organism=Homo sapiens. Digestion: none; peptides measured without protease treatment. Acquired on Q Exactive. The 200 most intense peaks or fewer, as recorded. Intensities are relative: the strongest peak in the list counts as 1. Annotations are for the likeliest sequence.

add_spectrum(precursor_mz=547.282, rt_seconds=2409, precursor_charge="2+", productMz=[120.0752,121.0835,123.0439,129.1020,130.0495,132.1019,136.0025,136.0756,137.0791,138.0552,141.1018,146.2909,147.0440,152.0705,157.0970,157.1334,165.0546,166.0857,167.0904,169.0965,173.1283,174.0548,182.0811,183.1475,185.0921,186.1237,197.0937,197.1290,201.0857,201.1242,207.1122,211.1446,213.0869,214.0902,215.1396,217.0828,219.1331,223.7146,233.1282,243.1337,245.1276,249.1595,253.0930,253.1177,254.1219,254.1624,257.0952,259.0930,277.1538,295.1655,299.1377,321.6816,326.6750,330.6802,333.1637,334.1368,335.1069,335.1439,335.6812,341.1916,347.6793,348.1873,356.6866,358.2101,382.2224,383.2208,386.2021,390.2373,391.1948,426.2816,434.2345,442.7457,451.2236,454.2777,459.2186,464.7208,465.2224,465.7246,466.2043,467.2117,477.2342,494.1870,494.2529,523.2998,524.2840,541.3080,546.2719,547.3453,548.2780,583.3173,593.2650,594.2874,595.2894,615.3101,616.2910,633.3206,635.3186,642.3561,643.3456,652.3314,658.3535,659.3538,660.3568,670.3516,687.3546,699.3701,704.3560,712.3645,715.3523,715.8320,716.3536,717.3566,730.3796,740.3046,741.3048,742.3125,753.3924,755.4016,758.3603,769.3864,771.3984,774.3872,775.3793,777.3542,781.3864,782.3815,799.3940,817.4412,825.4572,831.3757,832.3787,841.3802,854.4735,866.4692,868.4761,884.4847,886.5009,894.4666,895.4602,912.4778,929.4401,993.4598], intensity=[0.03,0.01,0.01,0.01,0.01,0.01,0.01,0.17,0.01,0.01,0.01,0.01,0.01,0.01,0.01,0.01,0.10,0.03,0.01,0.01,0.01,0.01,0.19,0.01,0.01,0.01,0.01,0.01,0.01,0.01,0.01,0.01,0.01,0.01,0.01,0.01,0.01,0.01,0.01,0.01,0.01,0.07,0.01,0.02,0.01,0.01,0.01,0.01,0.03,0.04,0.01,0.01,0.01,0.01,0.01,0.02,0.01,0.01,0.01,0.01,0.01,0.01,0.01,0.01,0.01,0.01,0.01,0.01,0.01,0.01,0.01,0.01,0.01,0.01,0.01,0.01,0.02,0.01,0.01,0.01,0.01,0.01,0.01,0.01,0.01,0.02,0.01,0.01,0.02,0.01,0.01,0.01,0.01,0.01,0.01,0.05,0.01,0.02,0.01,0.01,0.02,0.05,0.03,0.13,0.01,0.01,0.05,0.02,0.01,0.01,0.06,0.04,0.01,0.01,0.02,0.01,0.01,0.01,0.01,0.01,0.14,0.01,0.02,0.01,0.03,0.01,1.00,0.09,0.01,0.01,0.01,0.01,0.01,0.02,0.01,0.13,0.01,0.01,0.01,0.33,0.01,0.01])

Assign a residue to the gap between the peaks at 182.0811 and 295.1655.
The difference is 113.0844, which corresponds to leucine or isoleucine (L/I), residue mass 113.0841.

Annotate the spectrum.
182.08 y1; 295.17 y2; 185.09 b2; 341.19 b3; 454.28 b4; 541.31 b5; 670.35 b6; 335.68 b6++; 799.39 b7; 912.48 b8; 277.15 y2-H2O; 523.30 b5-H2O; 524.28 b5-NH3; 326.68 b6-H2O++; 781.39 b7-H2O; 391.19 b7-H2O++; 894.47 b8-H2O; 157.10 a2; 426.28 a4; 642.36 a6; 771.40 a7; 884.48 a8; 173.13 internal LS-CO; 201.12 internal LS; 215.14 internal EL-CO; 217.08 internal SE; 243.13 internal EL; 254.16 internal PR; 259.09 internal EE; 583.32 internal PRLSE; 712.36 internal PRLSEE; 136.08 imm(Y); 137.08 imm(Y) 13C

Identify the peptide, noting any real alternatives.
  SPRLSEELY, probability 99%

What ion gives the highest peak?
That peak, m/z 799.3940, is b7: the first 7 residues (SPRLSEE), charge 1+.

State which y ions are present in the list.
y1 and y2.

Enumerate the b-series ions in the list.
b2, b3, b4, b5, b6, b7 and b8.